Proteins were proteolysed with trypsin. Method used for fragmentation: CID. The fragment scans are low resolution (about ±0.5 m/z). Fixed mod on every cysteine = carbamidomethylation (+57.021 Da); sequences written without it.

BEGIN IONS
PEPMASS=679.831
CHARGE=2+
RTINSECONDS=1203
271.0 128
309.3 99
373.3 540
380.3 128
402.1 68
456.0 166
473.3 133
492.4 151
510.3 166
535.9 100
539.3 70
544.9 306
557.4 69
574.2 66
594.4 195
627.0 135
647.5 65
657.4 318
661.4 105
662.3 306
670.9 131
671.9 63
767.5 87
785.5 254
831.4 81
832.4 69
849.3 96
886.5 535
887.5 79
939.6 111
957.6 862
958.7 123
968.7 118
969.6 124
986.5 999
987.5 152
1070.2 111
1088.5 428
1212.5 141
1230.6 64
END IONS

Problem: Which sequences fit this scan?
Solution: GNVMATQFHPEK (99%)

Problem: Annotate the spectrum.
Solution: 373.3 is y3 +PEK; 510.3 is y4 +H; 657.4 is y5 +F; 785.5 is y6 +Q; 886.5 is y7 +T; 957.6 is y8 +A; 1088.5 is y9 +M; 544.9 is y9^2+; 594.4 is y10^2+ +V; 402.1 is b4; 473.3 is b5 +A; 574.2 is b6 +T; 849.3 is b8 +QF; 986.5 is b9 +H; 1212.5 is b11 +PE; 492.4 is y4-H2O; 767.5 is y6-H2O; 535.9 is y9-H2O^2+; 557.4 is b6-NH3; 831.4 is b8-H2O; 969.6 is b9-NH3; 670.9 is p-H2O^2+; 887.5 is y7 13C; 958.7 is y8 13C; 987.5 is b9 13C

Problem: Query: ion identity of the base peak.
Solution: m/z 986.5 is due to b9, that is, the first 9 residues (GNVMATQFH), charge 1+.

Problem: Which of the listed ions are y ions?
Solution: y3, y4, y5, y6, y7, y8, y9 and y10.